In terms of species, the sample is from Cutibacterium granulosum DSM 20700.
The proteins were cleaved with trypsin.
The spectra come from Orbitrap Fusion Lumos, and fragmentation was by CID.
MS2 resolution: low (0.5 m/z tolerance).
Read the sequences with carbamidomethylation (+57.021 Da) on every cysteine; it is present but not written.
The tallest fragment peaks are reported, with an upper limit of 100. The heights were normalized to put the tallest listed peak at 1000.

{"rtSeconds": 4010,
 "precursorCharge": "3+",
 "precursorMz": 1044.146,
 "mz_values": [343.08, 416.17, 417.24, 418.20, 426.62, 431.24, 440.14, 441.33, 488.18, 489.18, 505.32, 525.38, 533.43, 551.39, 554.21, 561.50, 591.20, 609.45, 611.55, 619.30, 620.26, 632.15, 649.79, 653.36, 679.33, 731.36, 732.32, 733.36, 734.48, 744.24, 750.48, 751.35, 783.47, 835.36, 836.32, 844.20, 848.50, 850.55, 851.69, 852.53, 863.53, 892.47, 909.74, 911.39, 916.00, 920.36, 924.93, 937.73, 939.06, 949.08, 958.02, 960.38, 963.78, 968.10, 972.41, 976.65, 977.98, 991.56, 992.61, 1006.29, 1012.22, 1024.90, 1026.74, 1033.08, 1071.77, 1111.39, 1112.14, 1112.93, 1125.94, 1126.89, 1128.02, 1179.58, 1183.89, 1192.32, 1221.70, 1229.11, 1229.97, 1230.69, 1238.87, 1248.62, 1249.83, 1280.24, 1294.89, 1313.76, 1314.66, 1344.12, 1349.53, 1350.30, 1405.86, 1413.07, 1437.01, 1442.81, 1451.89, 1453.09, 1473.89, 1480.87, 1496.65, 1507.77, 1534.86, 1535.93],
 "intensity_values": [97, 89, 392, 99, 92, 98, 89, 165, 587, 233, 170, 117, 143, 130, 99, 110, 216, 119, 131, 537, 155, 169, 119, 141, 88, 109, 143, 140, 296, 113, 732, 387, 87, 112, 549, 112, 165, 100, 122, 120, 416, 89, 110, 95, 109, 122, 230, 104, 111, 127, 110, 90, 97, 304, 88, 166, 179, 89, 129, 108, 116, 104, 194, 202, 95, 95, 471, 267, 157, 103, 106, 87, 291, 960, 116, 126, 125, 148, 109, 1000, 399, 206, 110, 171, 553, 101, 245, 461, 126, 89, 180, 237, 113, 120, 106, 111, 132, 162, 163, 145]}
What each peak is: 551.39 is y5; 679.33 is y6 +Q; 750.48 is y7 +A; 863.53 is y8 +I; 976.65 is y9 +L; 1313.76 is y23++; 505.32 is b5; 416.17 is b4-H2O; 417.24 is b4-NH3; 488.18 is b5-NH3; 619.30 is b6-NH3; 731.36 is b7-H2O; 732.32 is b7-NH3 or y7-H2O; 968.10 is y26+++ or b17-H2O++; 418.20 is b4-NH3 13C; 489.18 is b5-NH3 13C; 620.26 is b6-NH3 13C; 751.35 is y7 13C
Leading candidate: QTGFAMLCSSTVQECHDMALIAQTATMK
Estimated confidence: probable
Modifications: only the fixed ones
Monoisotopic mass: 3129.4062 Da
Bond coverage: 6 of 27
Organism: Cutibacterium granulosum
Measured neutral mass: 3129.416 Da